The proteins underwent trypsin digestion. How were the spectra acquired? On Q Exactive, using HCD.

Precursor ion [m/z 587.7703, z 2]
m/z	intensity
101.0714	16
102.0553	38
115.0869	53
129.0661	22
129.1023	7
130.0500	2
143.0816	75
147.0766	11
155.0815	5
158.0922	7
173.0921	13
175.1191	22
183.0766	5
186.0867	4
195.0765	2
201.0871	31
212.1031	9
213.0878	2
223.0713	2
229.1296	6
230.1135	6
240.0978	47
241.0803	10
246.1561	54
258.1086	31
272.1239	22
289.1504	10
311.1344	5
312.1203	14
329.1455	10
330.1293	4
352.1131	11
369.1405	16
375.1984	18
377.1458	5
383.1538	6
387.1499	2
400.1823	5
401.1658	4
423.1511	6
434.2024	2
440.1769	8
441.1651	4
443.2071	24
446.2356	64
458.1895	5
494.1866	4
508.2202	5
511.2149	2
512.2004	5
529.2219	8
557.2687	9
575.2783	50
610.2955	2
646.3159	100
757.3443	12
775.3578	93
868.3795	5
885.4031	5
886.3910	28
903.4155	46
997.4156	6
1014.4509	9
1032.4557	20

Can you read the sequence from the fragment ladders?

Precursor neutral mass is 1173.526 Da (m/z 587.7703, charge state 2+).

y ions: C-terminus first, starting mass water plus a proton (19.018):
y1 175.1191: +156.1013 = R
y2 246.1561: +71.0370 = A
y3 375.1984: +129.0423 = E
y4 446.2356: +71.0372 = A
y5 575.2783: +129.0427 = E
y6 646.3159: +71.0376 = A
y7 775.3578: +129.0419 = E
y8 903.4155: +128.0577 = Q
y9 1032.4557: +129.0402 = E
Beyond the last y ion, up to the whole peptide (MH+): 142.08 = perhaps A + A

With a proton (1.007) as the starting point, the b ladder from the N-terminus reads:
b2 143.0816: +142.0743 = perhaps A + A
b3 272.1239: +129.0423 = E
b4 400.1823: +128.0584 = Q
b5 529.2219: +129.0396 = E

From these steps alone: {142.0743}EQEAEAEAR.

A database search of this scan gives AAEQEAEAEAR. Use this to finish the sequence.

142.0743: AA, 142.074 by calculation
The whole peptide comes to 1173.526 Da, against 1173.526 measured.

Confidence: secure, 99%
Assignments: 646.3159 y6 | 775.3578 y7 | 143.0816 b2 | 446.2356 y4 | 246.1561 y2 | 115.0869 a2 | 575.2783 y5 | 240.0978 internal EQ-H2O | 903.4155 y8 | 102.0553 immonium E | 201.0871 internal AE | 258.1086 internal EQ | 886.3910 y8-NH3 | 443.2071 y8-H2O²⁺ | 272.1239 b3 | 175.1191 y1 | 1032.4557 y9 | 375.1984 y3 | 369.1405 internal EQE-H2O | 101.0714 immonium Q | 312.1203 internal EAE-H2O | 173.0921 internal AE-CO | 757.3443 y7-H2O | 329.1455 internal AEQ | 557.2687 y5-H2O | 1014.4509 y9-H2O | 529.2219 b5 | 158.0922 y1-NH3 | 229.1296 y2-NH3 | 383.1538 b4-NH3 | 230.1135 internal EQ-CO | 183.0766 internal AE-H2O | 885.4031 y8-H2O | 458.1895 internal AEQE | 400.1823 b4 | 508.2202 y9-NH3²⁺ | 311.1344 internal AEQ-H2O | 512.2004 b5-NH3 | 330.1293 internal EAE | 401.1658 internal EAEA | 511.2149 b5-H2O | 387.1499 internal EQE